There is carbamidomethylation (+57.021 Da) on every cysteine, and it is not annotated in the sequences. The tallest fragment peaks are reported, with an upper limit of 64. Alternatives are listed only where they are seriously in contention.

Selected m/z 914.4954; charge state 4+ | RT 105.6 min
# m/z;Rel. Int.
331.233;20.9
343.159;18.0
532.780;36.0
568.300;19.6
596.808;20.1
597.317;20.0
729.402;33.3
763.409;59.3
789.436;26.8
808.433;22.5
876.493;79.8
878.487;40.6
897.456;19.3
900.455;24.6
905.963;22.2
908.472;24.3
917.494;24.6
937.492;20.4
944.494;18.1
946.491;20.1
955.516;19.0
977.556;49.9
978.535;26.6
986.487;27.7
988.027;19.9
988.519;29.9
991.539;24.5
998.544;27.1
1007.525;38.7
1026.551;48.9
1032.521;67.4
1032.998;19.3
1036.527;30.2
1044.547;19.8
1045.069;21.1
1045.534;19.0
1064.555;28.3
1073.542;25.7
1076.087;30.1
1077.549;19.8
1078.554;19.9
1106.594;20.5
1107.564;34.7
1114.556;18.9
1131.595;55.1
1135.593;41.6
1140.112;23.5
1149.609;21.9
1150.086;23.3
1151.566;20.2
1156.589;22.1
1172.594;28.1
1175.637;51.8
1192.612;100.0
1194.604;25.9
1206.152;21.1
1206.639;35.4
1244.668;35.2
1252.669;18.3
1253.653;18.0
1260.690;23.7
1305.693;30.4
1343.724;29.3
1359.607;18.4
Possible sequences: unassigned
Measured neutral mass: 3653.952 Da

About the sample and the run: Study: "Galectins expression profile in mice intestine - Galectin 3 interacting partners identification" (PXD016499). Sample from Mus musculus. Experimental condition: strain: C57BL/6; material: jejunum enterocytes. Proteins were cut into peptides with trypsin. MS2 fragmentation method: HCD.